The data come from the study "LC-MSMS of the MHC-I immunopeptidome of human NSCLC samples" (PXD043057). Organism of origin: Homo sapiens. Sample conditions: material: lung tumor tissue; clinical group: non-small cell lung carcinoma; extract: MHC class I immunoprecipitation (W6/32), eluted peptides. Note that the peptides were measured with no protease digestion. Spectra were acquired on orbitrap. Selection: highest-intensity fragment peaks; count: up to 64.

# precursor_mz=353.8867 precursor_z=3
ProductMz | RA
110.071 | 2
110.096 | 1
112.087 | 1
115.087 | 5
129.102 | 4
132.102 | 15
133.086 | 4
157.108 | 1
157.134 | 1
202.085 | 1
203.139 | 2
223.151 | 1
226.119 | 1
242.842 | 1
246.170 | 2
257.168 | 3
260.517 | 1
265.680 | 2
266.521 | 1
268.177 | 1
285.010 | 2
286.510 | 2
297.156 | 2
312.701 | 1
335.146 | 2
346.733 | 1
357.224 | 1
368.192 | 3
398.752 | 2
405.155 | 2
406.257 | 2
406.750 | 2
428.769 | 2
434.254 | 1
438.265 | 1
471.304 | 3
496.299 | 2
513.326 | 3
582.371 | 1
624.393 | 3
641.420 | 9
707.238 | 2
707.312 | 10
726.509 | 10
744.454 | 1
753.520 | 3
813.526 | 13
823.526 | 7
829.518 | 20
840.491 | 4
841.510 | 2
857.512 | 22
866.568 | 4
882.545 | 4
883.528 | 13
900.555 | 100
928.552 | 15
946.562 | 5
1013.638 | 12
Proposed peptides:
- RTVRKICAL (0.99)
Mass error: +0.0 ppm
Share of listed intensity explained: 58%
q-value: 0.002
What each peak is: 112.087 (imm(R-NH3)), 132.102 (y1), 203.139 (y2), 257.168 (b4++), 312.701 (b5-NH3++), 357.224 (b3), 496.299 (b4-NH3), 513.326 (b4), 624.393 (b5-NH3), 641.420 (b5), 829.518 (a7), 840.491 (b7-NH3), 857.512 (b7), 900.555 (a8), 928.552 (b8)